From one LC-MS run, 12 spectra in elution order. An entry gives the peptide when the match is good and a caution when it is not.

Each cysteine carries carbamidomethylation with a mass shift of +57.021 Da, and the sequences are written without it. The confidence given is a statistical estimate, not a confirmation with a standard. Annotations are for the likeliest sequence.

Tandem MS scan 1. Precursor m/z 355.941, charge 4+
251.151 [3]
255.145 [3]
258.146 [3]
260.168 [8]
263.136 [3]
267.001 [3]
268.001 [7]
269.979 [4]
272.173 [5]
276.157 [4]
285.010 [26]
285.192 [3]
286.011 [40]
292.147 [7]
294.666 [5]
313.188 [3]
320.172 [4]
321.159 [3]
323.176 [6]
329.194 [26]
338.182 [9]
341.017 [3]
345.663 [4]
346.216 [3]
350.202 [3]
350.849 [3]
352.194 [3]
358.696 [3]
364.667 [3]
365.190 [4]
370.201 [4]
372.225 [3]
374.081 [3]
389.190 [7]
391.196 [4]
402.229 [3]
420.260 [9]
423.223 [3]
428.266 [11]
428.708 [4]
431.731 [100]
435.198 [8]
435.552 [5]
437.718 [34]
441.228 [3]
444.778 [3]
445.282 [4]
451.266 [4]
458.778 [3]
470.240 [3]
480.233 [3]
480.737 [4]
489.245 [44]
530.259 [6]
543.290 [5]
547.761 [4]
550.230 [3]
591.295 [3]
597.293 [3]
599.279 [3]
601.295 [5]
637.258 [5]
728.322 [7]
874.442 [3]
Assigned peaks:
y2-H2O	258.146
y2	276.157
y7³⁺	292.147
y6²⁺	389.190
y7-H2O²⁺	428.708
y7²⁺	437.718
y11³⁺	441.228
b8²⁺	451.266
y9²⁺	547.761
y10²⁺	597.293
Proposed peptide: VKVGYPTRDEEK (prob. 90%)

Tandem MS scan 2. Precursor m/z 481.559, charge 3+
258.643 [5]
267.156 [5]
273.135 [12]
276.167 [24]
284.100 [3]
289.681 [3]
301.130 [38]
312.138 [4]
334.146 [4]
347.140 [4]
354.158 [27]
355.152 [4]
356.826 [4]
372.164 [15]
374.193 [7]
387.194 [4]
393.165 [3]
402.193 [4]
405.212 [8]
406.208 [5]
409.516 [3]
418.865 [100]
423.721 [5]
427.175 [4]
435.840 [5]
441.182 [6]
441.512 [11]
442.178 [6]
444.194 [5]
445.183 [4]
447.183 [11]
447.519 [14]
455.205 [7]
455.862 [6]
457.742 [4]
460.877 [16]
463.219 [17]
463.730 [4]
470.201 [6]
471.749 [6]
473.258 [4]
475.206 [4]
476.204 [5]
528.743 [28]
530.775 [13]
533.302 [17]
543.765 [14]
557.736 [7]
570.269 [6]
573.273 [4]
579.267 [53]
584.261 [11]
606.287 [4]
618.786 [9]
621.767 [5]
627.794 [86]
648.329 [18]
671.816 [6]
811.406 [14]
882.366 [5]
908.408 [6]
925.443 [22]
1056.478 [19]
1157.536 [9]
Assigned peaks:
y4-NH3²⁺	258.643
y4²⁺	267.156
y2	276.167
internal TMN	347.140
b4	387.194
y3	405.212
y6²⁺	406.208
y10³⁺	418.865
internal PTMN	444.194
y7²⁺	463.219
y8²⁺	528.743
y4	533.302
y9-H2O²⁺	570.269
y9²⁺	579.267
b10²⁺	584.261
y10-H2O²⁺	618.786
y10²⁺	627.794
y5	648.329
y6	811.406
y7-NH3	908.408
y7	925.443
y8	1056.478
y9	1157.536
Proposed peptide: TSPTMNYDKETR (prob. 99%)

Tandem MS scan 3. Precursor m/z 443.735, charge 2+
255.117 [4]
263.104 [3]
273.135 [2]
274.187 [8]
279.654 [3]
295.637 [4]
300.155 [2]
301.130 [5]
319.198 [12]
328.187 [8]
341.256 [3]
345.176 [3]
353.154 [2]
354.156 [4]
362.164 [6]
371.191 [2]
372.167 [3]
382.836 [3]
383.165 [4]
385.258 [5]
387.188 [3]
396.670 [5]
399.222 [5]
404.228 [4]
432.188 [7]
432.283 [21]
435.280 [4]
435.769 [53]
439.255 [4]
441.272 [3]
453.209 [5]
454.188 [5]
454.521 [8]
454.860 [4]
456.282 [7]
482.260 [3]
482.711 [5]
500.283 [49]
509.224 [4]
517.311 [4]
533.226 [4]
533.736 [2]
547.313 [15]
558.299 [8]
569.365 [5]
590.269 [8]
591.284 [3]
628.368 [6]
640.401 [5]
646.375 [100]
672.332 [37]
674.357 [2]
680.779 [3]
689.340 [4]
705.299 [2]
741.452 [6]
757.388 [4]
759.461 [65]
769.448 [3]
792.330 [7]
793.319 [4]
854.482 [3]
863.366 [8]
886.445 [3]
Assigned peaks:
y2	274.187
b4	387.188
y4	500.283
y6	672.332
Proposed peptide: TIGDPEVR (prob. 85%) / anything else (prob. 15%)
Probable second peptide in the scan: KIVDIATK (2+, m/z 444.28): y3 319.198, b3 341.256, y4 432.283, b4 456.282, b5 569.365, b6 640.401, y6 646.375, b7 741.452, y7 759.461

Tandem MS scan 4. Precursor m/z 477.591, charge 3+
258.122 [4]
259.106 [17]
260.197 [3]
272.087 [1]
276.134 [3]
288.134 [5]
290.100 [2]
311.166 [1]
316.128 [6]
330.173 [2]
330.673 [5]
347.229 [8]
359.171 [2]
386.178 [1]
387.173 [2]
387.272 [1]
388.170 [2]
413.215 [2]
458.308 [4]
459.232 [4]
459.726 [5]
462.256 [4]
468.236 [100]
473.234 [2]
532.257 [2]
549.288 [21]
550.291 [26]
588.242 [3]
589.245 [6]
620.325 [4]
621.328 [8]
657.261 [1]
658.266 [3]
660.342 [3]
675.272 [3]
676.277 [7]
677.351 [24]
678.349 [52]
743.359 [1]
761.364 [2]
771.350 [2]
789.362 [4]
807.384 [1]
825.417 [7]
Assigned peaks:
b6²⁺	387.173
y3	387.272
y4	458.308
b11-NH3²⁺	620.325
Proposed peptide: DERKDESIAIVR (prob. 90%)
Probable second peptide in the scan: QFGASDSLK (2+, m/z 476.74): y2 260.197, b2 276.134, y3 347.229, y4 462.256, y5 549.288, y7 677.351

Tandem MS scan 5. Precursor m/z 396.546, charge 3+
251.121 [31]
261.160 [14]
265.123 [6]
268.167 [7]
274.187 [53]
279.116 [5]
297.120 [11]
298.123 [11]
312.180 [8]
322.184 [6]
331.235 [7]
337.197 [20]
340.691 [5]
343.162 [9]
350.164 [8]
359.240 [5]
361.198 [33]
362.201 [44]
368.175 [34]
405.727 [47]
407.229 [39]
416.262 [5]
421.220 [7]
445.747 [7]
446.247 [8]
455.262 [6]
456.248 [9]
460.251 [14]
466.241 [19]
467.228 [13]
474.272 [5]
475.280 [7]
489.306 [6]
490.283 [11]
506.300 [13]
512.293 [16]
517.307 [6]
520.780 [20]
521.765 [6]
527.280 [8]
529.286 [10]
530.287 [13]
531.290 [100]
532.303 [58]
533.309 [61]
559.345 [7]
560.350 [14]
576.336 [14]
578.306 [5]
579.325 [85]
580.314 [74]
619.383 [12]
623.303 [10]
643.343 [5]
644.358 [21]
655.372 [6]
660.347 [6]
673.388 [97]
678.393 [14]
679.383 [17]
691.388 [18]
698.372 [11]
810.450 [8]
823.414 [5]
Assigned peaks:
a2	251.121
b2	279.116
y3	331.235
y7²⁺	337.197
internal PSSA	343.162
b6²⁺	350.164
internal MVH	368.175
y8²⁺	405.727
internal VHPS	421.220
y9²⁺	455.262
internal PSSAL	456.248
y5	489.306
y10²⁺	520.780
internal PSSALA	527.280
y6	576.336
y7-H2O	655.372
y7	673.388
y8	810.450
Proposed peptide: FMVHPSSALAK (prob. 99%)

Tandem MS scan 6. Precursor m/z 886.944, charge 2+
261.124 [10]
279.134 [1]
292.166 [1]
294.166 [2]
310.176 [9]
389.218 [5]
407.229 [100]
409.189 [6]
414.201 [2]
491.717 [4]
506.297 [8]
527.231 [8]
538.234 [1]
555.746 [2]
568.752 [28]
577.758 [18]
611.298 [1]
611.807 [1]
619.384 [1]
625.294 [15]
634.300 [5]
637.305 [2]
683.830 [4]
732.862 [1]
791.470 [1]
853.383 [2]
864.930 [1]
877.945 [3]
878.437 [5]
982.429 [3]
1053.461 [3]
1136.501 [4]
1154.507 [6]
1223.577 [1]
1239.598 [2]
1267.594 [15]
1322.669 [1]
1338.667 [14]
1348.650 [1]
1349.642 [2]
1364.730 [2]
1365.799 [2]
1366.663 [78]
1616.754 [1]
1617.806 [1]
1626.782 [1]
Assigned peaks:
internal PY	261.124
y2-H2O	292.166
b2	294.166
y2	310.176
y3-H2O	389.218
y3	407.229
b3	409.189
b8²⁺	491.717
y4	506.297
b9²⁺	527.231
b4	538.234
b10-H2O²⁺	568.752
b10²⁺	577.758
y5	619.384
b11-H2O²⁺	625.294
b11²⁺	634.300
b5	637.305
b12²⁺	683.830
y7	791.470
b7	853.383
prec-H2O²⁺	877.945
prec-NH3²⁺	878.437
b8	982.429
b9	1053.461
b10-H2O	1136.501
b10	1154.507
a11	1239.598
b11	1267.594
a12	1338.667
b12-H2O	1348.650
b12-NH3	1349.642
b12	1366.663
b14	1626.782
Proposed peptide: RHDEVSEEATLVPYK (prob. 99%)

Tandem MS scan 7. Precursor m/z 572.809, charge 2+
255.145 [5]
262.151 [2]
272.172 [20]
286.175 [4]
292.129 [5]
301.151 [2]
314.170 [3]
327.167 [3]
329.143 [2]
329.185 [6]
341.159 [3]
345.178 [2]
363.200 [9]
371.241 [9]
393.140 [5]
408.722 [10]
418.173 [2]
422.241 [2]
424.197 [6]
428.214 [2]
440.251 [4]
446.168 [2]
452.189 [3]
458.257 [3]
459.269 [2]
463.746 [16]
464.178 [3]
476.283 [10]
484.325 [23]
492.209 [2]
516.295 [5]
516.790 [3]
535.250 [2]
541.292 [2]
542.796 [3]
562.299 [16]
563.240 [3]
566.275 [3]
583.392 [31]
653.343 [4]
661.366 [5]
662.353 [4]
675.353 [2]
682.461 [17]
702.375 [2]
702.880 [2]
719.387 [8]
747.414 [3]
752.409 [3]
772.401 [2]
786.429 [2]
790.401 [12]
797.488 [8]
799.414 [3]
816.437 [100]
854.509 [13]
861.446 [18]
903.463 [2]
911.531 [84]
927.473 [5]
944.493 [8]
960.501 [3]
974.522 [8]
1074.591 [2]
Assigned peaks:
b3	329.185
y7²⁺	408.722
b6	661.366
b7-H2O	772.401
b7	790.401
y7-NH3	799.414
y7	816.437
b8	927.473
y9	974.522
Proposed peptide: (+42.01)-KSAFKGEHAK (prob. 50%) / K(+42.01)SAFKGEHAK (prob. 40%)

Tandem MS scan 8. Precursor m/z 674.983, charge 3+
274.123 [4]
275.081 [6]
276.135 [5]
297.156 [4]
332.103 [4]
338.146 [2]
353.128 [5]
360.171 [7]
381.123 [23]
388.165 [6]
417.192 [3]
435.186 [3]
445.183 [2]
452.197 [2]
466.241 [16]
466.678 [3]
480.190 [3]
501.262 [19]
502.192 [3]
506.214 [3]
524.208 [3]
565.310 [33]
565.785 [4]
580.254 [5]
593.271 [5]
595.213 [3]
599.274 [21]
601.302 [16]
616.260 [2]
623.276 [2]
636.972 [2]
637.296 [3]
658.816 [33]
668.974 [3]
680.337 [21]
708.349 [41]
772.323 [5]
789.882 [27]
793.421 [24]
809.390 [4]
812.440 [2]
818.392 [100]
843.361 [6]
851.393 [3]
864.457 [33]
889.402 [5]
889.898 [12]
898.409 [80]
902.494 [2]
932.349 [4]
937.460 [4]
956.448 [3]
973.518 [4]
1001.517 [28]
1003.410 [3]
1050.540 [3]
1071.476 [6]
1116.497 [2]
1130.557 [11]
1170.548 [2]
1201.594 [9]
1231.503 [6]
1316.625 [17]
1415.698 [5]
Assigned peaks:
internal IC	274.123
internal AEH	338.146
a4	360.171
internal CGY	381.123
b4	388.165
a5	417.192
internal GYVD	435.186
b5	445.183
y4	466.241
internal CGYV	480.190
y9²⁺	501.262
y5	565.310
y10²⁺	565.785
y16³⁺	599.274
y11²⁺	601.302
y17³⁺	636.972
y12²⁺	658.816
prec-H2O³⁺	668.974
y6	680.337
y13²⁺	708.349
y14²⁺	789.882
y7	793.421
y15-H2O²⁺	809.390
y15²⁺	818.392
y8	864.457
b17²⁺	889.402
y16-NH3²⁺	889.898
y16²⁺	898.409
y9	1001.517
y10	1130.557
y11	1201.594
y12	1316.625
y13	1415.698
Proposed peptide: GGICGYVDAEHALDVGYAR (prob. 99%)

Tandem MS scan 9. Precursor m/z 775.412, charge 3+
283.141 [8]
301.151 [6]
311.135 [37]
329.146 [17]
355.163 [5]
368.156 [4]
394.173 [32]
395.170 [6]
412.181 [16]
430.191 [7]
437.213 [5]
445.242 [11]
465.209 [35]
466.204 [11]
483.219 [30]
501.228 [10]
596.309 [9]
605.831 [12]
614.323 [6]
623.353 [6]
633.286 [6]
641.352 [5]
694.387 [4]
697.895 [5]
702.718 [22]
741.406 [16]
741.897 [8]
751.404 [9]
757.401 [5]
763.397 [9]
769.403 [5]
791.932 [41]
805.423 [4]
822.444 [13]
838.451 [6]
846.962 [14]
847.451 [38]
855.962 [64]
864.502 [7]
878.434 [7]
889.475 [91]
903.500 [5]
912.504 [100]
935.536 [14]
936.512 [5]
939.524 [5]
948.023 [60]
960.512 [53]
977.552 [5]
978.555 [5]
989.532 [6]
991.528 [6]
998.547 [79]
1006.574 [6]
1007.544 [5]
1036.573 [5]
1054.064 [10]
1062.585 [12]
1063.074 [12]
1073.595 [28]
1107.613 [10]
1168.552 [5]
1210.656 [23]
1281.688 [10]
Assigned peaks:
a3	301.151
b3-H2O	311.135
b3	329.146
b4-H2O	412.181
b4	430.191
y8²⁺	445.242
b5-H2O	483.219
b5	501.228
b6-H2O	596.309
y11²⁺	605.831
y12²⁺	641.352
y13²⁺	697.895
y14²⁺	741.406
prec-H2O³⁺	769.403
y15²⁺	791.932
y16-H2O²⁺	846.962
y16-NH3²⁺	847.451
y16²⁺	855.962
y8	889.475
y17-H2O²⁺	903.500
y17²⁺	912.504
y18²⁺	948.023
y9	960.512
y19-H2O²⁺	989.532
y19²⁺	998.547
y20-NH3²⁺	1054.064
y20²⁺	1062.585
y10	1073.595
y11	1210.656
y12	1281.688
Proposed peptide: EAQTAIQTSLAHLAPSTQTSIR (prob. 99%)

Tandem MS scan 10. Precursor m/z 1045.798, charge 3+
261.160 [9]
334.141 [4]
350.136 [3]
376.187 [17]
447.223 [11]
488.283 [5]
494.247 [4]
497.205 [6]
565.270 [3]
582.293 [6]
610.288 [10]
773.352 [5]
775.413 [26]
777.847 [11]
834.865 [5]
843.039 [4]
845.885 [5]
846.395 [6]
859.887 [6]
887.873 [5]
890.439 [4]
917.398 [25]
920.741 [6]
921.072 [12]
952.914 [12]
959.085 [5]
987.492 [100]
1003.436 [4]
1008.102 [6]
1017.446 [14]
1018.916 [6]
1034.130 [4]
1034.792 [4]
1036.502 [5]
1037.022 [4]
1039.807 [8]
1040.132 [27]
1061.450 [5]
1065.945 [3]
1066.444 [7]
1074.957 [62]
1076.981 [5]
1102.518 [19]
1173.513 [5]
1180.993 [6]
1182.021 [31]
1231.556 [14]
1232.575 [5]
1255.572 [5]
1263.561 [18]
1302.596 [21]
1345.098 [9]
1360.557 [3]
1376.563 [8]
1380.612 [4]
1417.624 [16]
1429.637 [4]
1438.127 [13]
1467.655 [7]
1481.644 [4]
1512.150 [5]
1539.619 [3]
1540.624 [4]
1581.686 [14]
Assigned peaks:
b2	261.160
internal FDA	334.141
internal DAY	350.136
b3	376.187
b4	447.223
y4	488.283
y9²⁺	494.247
internal FDAY	497.205
a5	582.293
b5	610.288
b6	773.352
y7	775.413
y14²⁺	777.847
y15²⁺	834.865
b13²⁺	859.887
y8	890.439
b14²⁺	917.398
y23³⁺	920.741
y23³⁺ M+1	921.072
b15²⁺	952.914
y24³⁺	959.085
y9	987.492
y25³⁺	1008.102
b16²⁺	1017.446
prec-H2O³⁺	1039.807
prec-NH3³⁺	1040.132
b17-H2O²⁺	1065.945
b17-NH3²⁺	1066.444
b17²⁺	1074.957
y10	1102.518
y20-NH3²⁺	1173.513
b19²⁺	1180.993
y20²⁺	1182.021
y11	1231.556
y21²⁺	1263.561
y12	1302.596
y22²⁺	1345.098
y23²⁺	1380.612
y13	1417.624
y24²⁺	1438.127
b11	1467.655
b12	1581.686
Proposed peptide: IFDAYYPDRYYNHDAEDPDGMVALER (prob. 99%)

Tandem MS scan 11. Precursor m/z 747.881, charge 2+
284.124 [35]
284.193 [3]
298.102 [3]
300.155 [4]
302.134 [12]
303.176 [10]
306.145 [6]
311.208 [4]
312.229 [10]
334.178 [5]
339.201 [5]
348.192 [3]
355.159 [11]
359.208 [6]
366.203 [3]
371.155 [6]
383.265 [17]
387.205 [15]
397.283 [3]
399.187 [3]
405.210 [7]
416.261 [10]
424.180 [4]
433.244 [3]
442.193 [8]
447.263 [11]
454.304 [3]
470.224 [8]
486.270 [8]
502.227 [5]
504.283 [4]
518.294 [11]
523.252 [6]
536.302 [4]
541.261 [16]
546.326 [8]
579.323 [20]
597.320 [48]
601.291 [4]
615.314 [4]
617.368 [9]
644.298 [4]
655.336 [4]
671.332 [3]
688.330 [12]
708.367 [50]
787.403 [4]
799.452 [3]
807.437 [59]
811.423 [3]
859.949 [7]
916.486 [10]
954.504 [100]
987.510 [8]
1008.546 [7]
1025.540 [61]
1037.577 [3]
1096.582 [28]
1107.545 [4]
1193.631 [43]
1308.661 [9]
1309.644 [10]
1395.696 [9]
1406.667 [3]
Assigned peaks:
b3-H2O	284.124
b3	302.134
y2	303.176
internal DPAA	355.159
internal SDPA	371.155
internal PAAF	387.205
b4	399.187
y3	416.261
b5	470.224
internal PAAFV	486.270
b6-H2O	523.252
b6	541.261
y4	579.323
y10²⁺	597.320
internal PAAFVE	615.314
b7	688.330
y5	708.367
b8	787.403
y6	807.437
y7	954.504
y8	1025.540
y9	1096.582
y10	1193.631
y11	1308.661
y12	1395.696
Proposed peptide: VSDPAAFVEYLQR (prob. 99%)

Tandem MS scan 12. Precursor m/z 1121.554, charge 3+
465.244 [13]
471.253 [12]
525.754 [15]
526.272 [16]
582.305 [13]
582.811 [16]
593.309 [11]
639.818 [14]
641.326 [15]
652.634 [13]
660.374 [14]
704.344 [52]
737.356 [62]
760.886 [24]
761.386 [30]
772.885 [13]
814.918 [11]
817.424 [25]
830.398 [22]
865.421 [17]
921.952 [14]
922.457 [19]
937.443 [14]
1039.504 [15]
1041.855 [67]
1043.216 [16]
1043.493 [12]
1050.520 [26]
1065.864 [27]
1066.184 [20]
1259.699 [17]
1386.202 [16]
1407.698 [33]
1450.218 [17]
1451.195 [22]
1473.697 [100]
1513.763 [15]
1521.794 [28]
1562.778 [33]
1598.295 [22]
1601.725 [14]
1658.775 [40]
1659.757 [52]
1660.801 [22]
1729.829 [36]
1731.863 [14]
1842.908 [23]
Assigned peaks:
b6	465.244
b8	593.309
y5	660.374
y12²⁺	737.356
y13²⁺	772.885
y16²⁺	865.421
y17²⁺	921.952
y17²⁺ M+1	922.457
b12	937.443
y31³⁺	1041.855
b13	1050.520
b16	1407.698
y12	1473.697
y30²⁺	1513.763
y14	1601.725
y15	1658.775
y16	1729.829
y17	1842.908
Proposed peptide: APAPGAGASAADILDEILAGGAPANEWTDEDLKR (prob. 90%)

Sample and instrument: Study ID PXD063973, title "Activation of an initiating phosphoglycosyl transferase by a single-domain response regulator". Organism of origin: Myxococcus xanthus DK 1622. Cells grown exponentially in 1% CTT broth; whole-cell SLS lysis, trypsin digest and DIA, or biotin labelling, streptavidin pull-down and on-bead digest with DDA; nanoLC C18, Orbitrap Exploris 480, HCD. The sample: strain: DK1622 background; material: cells. Protease for the digest: trypsin. Instrument = Orbitrap Exploris 480; fragmentation = HCD.